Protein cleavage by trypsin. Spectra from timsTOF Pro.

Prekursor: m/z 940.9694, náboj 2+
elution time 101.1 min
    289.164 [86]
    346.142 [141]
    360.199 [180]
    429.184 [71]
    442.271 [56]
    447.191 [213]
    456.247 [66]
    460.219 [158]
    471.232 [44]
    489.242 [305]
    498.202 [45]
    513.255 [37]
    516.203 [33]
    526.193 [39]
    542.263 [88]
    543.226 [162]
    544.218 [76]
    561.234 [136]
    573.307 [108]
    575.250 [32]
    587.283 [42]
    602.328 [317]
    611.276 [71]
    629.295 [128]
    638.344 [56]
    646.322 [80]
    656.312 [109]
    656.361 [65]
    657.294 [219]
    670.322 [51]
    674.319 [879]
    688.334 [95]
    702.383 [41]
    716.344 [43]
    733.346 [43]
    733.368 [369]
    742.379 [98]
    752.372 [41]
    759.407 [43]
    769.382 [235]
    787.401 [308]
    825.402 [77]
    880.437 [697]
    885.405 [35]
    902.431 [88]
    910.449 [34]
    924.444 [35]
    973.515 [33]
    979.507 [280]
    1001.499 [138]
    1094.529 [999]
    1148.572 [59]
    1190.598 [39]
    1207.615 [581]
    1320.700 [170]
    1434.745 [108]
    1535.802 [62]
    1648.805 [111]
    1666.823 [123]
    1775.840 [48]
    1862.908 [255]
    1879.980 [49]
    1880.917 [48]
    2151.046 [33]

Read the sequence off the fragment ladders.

The 2+ precursor at m/z 940.9694 corresponds to a neutral mass of 1879.924 Da.

We read the y series from the C-terminus, starting from water plus a proton (19.018):
y2 289.164: +270.146 = a gap that may be N + R (this step gives no order)
y3 360.199: +71.035 = A
y4 489.242: +129.043 = E
y5 602.328: +113.086 = L/I
y6 733.368: +131.040 = M
y7 880.437: +147.069 = F
y8 979.507: +99.070 = V
y9 1094.529: +115.022 = D
y10 1207.615: +113.086 = L/I
y11 1320.700: +113.085 = L/I
y12 1434.745: +114.045 = N
y13 1535.802: +101.057 = T
y14 1666.823: +131.021 = M
Spacing between the final y ion and MH+: 214.11 = a gap that may be D + V (this step gives no order)

Take a proton (1.007) as the start and read the b series from the N-terminus:
b 346.142: +345.135 = an unresolved gap
b 447.191: +101.049 = T
b 561.234: +114.043 = N
b 674.319: +113.085 = L/I
b 787.401: +113.082 = L/I
b 902.431: +115.030 = D
b 1001.499: +99.068 = V
b 1148.572: +147.073 = F

What the steps support is {214.11}MTNLLDVFMLEA{270.146}; they leave the rest open. Each L may be isoleucine.

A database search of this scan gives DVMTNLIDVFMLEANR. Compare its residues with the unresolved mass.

214.11 Da is DV, whose residues add up to 214.095.
270.146 Da is NR, whose residues add up to 270.144.
Calculated mass 1879.917 Da; observed 1879.924 Da.

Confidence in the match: secure, 99%
Assigned peaks: 289.164 y2, 346.142 b3, 360.199 y3, 429.184 b4-18, 447.191 b4, 456.247 int. NLID, 471.232 y4-18, 489.242 y4, 543.226 b5-18, 561.234 b5, 602.328 y5, 646.322 a6, 656.312 b6-18, 657.294 b6-17, 674.319 b6, 716.344 y6-17, 733.368 y6, 759.407 a7, 787.401 b7, 825.402 y14-17(2+), 880.437 y7, 885.405 b8-17, 902.431 b8, 979.507 y8, 1001.499 b9, 1094.529 y9, 1148.572 b10, 1190.598 y10-17, 1207.615 y10, 1320.700 y11, 1434.745 y12, 1535.802 y13, 1666.823 y14, 1880.917 precursor